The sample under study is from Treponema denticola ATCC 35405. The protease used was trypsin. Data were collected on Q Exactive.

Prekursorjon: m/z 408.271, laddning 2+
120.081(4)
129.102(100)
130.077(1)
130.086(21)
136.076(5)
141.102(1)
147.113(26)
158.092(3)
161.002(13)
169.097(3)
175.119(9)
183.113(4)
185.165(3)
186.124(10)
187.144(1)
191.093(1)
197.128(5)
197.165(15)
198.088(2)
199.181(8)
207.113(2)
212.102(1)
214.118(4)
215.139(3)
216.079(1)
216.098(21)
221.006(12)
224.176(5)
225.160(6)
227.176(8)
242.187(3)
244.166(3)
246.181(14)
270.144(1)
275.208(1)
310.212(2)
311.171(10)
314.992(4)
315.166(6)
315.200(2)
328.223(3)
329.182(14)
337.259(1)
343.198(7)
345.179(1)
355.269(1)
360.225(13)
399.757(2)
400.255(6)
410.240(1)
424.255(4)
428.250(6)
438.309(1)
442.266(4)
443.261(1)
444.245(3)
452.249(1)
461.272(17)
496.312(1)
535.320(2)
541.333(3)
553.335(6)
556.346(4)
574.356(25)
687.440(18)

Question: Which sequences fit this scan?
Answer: KLLTNVK
Certainty: very high, 99%

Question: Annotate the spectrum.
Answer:
| m/z | ion |
|---|---|
| 129.102 | y1-H2O |
| 130.086 | y1-NH3 |
| 147.113 | y1 |
| 224.176 | b2-H2O |
| 225.160 | b2-NH3 |
| 242.187 | b2 |
| 246.181 | y2 |
| 310.212 | internal LLT-H2O |
| 311.171 | internal LTN-H2O |
| 315.166 | internal TNV |
| 328.223 | internal LLT |
| 329.182 | internal LTN |
| 337.259 | b3-H2O |
| 343.198 | y3-NH3 |
| 355.269 | b3 |
| 360.225 | y3 |
| 399.757 | p-NH3++ |
| 428.250 | internal LTNV |
| 438.309 | b4-H2O |
| 442.266 | internal LLTN |
| 443.261 | y4-H2O |
| 444.245 | y4-NH3 |
| 461.272 | y4 |
| 553.335 | b5-NH3 |
| 556.346 | y5-H2O |
| 574.356 | y5 |
| 687.440 | y6 |